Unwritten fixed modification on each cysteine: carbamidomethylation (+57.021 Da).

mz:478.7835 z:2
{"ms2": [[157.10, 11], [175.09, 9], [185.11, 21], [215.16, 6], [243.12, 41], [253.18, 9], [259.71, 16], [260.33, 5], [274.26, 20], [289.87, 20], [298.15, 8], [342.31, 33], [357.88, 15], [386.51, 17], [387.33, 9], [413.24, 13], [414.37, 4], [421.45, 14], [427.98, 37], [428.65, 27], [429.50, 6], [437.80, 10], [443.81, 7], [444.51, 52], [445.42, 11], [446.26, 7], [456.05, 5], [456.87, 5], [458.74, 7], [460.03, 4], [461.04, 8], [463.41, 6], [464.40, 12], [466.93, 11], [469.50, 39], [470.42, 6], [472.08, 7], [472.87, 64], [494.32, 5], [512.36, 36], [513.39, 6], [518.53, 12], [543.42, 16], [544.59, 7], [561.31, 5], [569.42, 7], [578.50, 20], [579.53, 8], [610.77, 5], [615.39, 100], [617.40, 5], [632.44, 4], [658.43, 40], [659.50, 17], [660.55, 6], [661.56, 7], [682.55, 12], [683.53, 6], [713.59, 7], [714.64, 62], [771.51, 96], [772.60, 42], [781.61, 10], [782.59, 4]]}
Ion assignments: y1 +R = 175.09 | y2 +V = 274.26 | y3 +L = 387.33 | y4^2+ +M = 259.71 | y5 +P = 615.39 | y6 +V = 714.64 | y6^2+ = 357.88 | b2 +IE = 243.12 | b3 +V = 342.31 | y1-H2O = 157.10 | a2 = 215.16 | precursor-H2O^2+ = 469.50
Putative peptide: IEVPMLVR
Confidence: 0.98
Elemental formula: C43H77N11O11S; Calculated mass: 955.5525 Da; Precursor mass error: -0.0 ppm; Intensity explained: 31%; Bond coverage: 6 of 7; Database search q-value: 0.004; Neutral mass: 955.552 Da

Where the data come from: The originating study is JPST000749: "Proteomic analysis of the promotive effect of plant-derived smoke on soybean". The sample: organism: Glycine max (soybean). Protease: trypsin. The data come from LTQ Orbitrap. Fragments were measured at unit resolution, so match them within 0.5 m/z.